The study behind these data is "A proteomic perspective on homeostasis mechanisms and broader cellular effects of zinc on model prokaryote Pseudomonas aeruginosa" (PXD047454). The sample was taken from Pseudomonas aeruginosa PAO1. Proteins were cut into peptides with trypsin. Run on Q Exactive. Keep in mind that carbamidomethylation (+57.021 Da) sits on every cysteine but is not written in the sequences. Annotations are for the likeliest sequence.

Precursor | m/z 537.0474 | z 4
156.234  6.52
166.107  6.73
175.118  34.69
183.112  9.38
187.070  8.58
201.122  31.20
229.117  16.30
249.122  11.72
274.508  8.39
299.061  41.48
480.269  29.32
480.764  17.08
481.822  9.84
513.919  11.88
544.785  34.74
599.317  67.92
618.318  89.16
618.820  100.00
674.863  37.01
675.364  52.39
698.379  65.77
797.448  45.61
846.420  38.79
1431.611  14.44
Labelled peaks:
- 175.118: y1
- 183.112: int(SL-H2O)
- 187.070: int(EG)
- 201.122: int(SL)
- 480.269: y8++
- 544.785: y9++
- 599.317: b5
- 618.318: y10++
- 618.820: y10++ isotope
- 674.863: y11++
- 675.364: y11++ isotope
- 698.379: b6
- 797.448: b7
Possible peptides:
#1 VLRDDVVIFEGELESLRR 0.90
Chemical formula: C94H157N27O30 | Calculated mass: 2144.1590 Da | Error: +0.7 ppm | Explained intensity: 77% | Bond coverage: 7 of 17 | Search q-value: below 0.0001 | From protein: Translation initiation factor IF-2 (infB, Q9HV55) | Residues: 781-798 | Protein's organism: Pseudomonas aeruginosa | Precursor neutral mass: 2144.160 Da | Residues the ladder does not order: V1-D5, G11-R17